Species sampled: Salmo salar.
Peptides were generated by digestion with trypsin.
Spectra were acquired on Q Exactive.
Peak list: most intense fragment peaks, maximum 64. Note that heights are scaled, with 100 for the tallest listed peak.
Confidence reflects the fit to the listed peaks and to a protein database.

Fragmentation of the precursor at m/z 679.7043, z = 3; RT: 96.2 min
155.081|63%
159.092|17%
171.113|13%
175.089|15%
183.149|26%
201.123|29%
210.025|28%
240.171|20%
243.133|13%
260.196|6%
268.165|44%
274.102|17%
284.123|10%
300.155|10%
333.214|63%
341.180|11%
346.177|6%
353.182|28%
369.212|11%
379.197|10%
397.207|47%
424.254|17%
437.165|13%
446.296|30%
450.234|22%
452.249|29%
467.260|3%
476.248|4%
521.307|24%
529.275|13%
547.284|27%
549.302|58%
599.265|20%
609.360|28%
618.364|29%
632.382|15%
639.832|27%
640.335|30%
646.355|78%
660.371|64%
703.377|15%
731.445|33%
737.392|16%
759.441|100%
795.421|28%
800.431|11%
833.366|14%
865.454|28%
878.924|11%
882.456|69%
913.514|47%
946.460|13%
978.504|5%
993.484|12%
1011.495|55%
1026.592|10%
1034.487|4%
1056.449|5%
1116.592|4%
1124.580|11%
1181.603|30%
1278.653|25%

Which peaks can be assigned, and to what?
ion	m/z
y3	333.21
y4	446.30
y5	609.36
y7	795.42
y8	882.46
y9	1011.50
y10	1124.58
y11	1181.60
y12	1278.65
y12++	639.83
y17++	865.45
b7	660.37
b8	759.44
b10	913.51
b11	1026.59
y9-H2O	993.48
a2	183.15
a8	731.45
internal PG	155.08
internal AV	171.11
internal IS	201.12
internal LE	243.13
internal AVP	268.17
internal SDA	274.10
internal GLE	300.16
internal PPSA	353.18
internal PPPS	379.20
internal PGLE	397.21
internal SDAY	437.17
internal PPPSA	450.23
internal PPSAV	452.25
internal PPPPS	476.25
internal PPPPSA	547.28
internal PPPSAV	549.30
internal PGLESD	599.27
y12++ iso1	640.34

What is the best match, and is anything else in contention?
IPPPPSAVPGLESDAYISVK [99%]

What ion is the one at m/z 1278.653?
m/z 1278.653 is identified as y12, representing the last 12 residues (PGLESDAYISVK), charge 1+.

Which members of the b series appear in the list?
b7, b8, b10 and b11.